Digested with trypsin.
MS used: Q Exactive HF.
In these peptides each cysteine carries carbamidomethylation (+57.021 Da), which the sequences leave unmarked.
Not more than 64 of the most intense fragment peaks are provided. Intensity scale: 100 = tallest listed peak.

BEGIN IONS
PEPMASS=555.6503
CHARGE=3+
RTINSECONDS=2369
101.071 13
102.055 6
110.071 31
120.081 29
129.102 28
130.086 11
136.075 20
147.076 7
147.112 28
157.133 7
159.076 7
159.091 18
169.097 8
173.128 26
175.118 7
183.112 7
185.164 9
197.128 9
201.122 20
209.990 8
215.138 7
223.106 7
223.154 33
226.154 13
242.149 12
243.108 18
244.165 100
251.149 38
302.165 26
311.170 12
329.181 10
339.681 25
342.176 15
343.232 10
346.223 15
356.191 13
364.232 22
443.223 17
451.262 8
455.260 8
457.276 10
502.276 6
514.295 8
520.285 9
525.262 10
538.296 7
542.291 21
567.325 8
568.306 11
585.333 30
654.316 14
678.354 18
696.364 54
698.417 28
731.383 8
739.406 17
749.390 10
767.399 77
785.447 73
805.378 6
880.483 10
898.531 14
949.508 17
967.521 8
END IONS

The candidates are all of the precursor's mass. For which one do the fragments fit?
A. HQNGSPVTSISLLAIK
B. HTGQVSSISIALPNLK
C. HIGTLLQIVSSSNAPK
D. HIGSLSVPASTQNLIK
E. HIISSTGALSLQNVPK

Result: E, HIISSTGALSLQNVPK. Matches among the b and y ions: 1 for A, 1 for B, 3 for C, 4 for D and 16 for E.

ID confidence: high, 99%
Peak annotations:
- y1, 147.112
- y2, 244.165
- y3, 343.232
- y4, 457.276
- y5, 585.333
- y6, 698.417
- y7, 785.447
- y8, 898.531
- b2, 251.149
- b3, 364.232
- b4, 451.262
- b5, 538.296
- b7, 696.364
- b8, 767.399
- b9, 880.483
- b10, 967.521
- y1-H2O, 129.102
- y1-NH3, 130.086
- y2-H2O, 226.154
- y5-NH3, 568.306
- b3-H2O, 346.223
- b5-H2O, 520.285
- b6-H2O++, 311.170
- b7-H2O, 678.354
- b7-H2O++, 339.681
- b8-H2O, 749.390
- b10-H2O, 949.508
- a2, 223.154
- a8, 739.406
- int(TG), 159.076
- int(IS-CO), 173.128
- int(IS-H2O), 183.112
- int(VP), 197.128
- int(IS), 201.122
- int(LQ), 242.149
- int(QN), 243.108
- int(SLQ), 329.181
- int(QNV), 342.176
- int(LQN), 356.191
- int(SLQN), 443.223
- int(LQNV), 455.260
- Q immonium, 101.071
- H immonium, 110.071